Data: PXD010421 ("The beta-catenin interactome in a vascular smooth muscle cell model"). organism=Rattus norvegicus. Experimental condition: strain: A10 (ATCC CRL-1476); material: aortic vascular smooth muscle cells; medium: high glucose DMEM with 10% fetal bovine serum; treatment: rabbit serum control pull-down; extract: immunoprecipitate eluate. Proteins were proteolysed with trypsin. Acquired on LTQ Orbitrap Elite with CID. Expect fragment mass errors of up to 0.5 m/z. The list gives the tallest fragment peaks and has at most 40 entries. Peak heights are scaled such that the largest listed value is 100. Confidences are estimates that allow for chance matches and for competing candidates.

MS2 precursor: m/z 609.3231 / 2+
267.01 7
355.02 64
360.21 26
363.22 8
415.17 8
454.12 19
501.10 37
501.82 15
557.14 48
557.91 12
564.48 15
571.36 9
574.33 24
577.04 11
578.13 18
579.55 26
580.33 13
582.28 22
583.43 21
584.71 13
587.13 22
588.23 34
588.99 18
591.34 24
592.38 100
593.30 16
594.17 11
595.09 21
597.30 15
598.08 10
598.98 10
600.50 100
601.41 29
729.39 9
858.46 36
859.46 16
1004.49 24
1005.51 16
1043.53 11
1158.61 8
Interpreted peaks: y3 (360.21) | y9 (1004.49) | b5 (582.28) | b6 (729.39) | b7 (858.46) | b9 (1043.53) | precursor-H2O^2+ (600.50) | b7 isotope (859.46) | y9 isotope (1005.51)
ID: (cam)-RPTGLFEGQR
ID confidence: 65%